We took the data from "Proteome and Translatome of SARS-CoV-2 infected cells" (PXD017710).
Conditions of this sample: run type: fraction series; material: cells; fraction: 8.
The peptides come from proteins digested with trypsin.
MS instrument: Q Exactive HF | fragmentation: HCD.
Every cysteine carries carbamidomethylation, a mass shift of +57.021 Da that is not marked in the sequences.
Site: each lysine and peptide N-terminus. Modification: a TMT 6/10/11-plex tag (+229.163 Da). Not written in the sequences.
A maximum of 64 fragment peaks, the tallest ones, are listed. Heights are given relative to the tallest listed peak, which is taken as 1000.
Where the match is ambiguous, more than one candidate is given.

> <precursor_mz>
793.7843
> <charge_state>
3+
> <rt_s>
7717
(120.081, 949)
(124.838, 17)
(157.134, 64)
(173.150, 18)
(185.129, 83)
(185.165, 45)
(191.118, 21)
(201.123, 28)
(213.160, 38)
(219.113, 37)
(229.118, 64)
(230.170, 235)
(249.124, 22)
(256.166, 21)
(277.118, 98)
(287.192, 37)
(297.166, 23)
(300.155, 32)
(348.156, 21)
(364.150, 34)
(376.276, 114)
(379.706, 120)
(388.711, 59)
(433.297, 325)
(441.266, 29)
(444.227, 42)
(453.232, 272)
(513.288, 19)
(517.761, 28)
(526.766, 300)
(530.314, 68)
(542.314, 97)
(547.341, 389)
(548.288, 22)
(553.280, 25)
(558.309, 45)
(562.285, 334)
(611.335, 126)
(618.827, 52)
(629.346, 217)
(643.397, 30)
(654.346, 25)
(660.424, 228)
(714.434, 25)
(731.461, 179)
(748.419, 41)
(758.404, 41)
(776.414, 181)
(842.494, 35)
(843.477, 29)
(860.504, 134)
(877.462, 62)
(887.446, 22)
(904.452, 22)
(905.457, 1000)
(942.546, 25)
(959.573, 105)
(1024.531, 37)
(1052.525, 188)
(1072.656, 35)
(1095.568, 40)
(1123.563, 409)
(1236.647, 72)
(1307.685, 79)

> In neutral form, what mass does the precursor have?
Result 2378.331 Da; calc: (m/z − 1.00728) × 3.

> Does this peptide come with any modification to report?
None.

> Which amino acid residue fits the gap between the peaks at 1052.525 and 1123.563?
The separation is 71.038, consistent with alanine (A) at residue mass 71.037.

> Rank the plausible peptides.
GPGTSFEFALAIVEALNGK, probability 0.99

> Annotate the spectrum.
905.457 b7; 120.081 imm(F); 1123.563 b9; 547.341 y3; 433.297 y2; 230.170 whole tag; 660.424 y4; 629.346 b5; 1052.525 b8; 776.414 b6; 731.461 y5; 860.504 y6; 611.335 b5-H2O; 376.276 y1; 959.573 y7; 277.118 int FE; 542.314 b4; 185.129 int AL; 1307.685 b11; 1236.647 b10; 530.314 y3-NH3; 229.118 int VE; 157.134 int AL-CO; 877.462 a7; 185.165 int IV-CO; 758.404 b6-H2O; 748.419 a6; 1095.568 a9; 213.160 int IV; 219.113 int FA; 287.192 b1; 1024.531 a8; 842.494 y6-H2O; 1072.656 y8; 364.150 int SFE; 300.155 int VEA; 643.397 y4-NH3; 843.477 y6-NH3; 441.266 b3; 201.123 int VE-CO; 714.434 y5-NH3; 942.546 y7-NH3; 249.124 int FE-CO; 887.446 b7-H2O; 191.118 int FA-CO; 256.166 int ALA; 348.156 int EFA

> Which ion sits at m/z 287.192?
The annotation at m/z 287.192 is b1, which stands for the first residue (G), charge 1+.

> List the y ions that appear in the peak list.
y1, y2, y3, y4, y5, y6, y7 and y8.

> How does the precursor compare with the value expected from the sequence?
By calculation the m/z is 793.7823, which means an error of +2.5 ppm.